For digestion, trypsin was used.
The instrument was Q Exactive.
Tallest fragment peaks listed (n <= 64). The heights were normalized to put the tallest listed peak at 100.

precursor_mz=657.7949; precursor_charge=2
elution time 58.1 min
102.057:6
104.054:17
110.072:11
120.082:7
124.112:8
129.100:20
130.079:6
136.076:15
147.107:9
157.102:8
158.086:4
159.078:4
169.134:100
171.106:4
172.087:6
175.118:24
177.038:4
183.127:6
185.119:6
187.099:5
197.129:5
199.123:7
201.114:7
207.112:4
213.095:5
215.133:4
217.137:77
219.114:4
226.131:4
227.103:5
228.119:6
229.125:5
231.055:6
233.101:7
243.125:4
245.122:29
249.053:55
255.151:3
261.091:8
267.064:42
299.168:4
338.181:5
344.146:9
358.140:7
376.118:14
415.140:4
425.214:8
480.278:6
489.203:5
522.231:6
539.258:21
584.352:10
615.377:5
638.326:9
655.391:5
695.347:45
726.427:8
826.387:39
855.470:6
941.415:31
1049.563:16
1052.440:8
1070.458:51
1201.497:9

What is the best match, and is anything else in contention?
LMEDMGVNSYR
Certainty: 99%

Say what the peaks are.
104.054 (M immonium), 136.076 (Y immonium), 175.118 (y_1), 217.137 (a_2), 261.091 (ME internal), 338.181 (y_2), 376.118 (MED internal), 425.214 (y_3), 489.203 (b_4), 522.231 (y_4-NH3), 539.258 (y_4), 638.326 (y_5), 695.347 (y_6), 826.387 (y_7), 941.415 (y_8), 1052.440 (y_9-H2O), 1070.458 (y_9), 1201.497 (y_10)